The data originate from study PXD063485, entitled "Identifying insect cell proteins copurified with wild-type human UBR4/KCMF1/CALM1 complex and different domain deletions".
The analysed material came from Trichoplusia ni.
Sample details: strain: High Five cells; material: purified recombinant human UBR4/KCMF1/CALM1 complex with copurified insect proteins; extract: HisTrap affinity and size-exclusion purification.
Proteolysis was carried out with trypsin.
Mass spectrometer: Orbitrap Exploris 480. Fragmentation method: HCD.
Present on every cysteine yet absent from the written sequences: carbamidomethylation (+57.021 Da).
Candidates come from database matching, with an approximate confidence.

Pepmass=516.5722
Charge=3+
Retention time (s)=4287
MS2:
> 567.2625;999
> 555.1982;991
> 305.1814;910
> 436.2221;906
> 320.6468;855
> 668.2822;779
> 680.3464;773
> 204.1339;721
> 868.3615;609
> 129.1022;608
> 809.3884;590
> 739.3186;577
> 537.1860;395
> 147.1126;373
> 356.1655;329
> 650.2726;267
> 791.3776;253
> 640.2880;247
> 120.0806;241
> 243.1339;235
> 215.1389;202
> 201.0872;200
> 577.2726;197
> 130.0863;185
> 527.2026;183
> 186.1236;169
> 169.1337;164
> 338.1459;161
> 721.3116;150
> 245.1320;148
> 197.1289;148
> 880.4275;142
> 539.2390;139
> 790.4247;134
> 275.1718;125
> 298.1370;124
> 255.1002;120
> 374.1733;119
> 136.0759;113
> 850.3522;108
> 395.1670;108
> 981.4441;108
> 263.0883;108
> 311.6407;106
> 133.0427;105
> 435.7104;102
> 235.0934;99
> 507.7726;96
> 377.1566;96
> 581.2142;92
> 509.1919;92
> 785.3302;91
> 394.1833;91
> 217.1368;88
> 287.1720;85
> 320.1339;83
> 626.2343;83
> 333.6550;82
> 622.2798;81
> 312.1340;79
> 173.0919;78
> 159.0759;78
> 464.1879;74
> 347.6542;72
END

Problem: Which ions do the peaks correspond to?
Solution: 147.1126 is y1 +K, 204.1339 is y2 +G, 305.1814 is y3 +T, 436.2221 is y4 +M, 567.2625 is y5 +M, 680.3464 is y6 +L, 809.3884 is y7 +E, 880.4275 is y8 +A, 577.2726 is y10++ +CL, 201.0872 is b2 +EA, 338.1459 is b3 +H, 395.1670 is b4 +G, 555.1982 is b5 +C, 668.2822 is b6 +L, 739.3186 is b7 +A, 868.3615 is b8 +E, 981.4441 is b9 +L, 129.1022 is y1-H2O, 130.0863 is y1-NH3, 186.1236 is y2-H2O, 287.1720 is y3-H2O, 791.3776 is y7-H2O, 320.1339 is b3-H2O, 377.1566 is b4-H2O, 537.1860 is b5-H2O, 650.2726 is b6-H2O, 721.3116 is b7-H2O, 850.3522 is b8-H2O, 173.0919 is a2, 527.2026 is a5, 640.2880 is a6, 159.0759 is int TG, 215.1389 is int EL-CO, 217.1368 is int LM-CO, 235.0934 is int MM-CO, 243.1339 is int EL, 245.1320 is int LM, 263.0883 is int MM, 356.1655 is int ELM-H2O, 374.1733 is int ELM, 133.0427 is Imm-C(cam)

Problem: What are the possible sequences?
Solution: EAHGCLAELMMTGK
Probability: 0.99

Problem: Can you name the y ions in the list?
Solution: y1, y2, y3, y4, y5, y6, y7, y8 and y10.

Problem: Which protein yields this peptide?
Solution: Eukaryotic translation initiation factor 3 subunit C (LOC113503061, A0A7E5WK01), residues 591 to 604.

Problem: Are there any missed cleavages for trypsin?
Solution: There are none.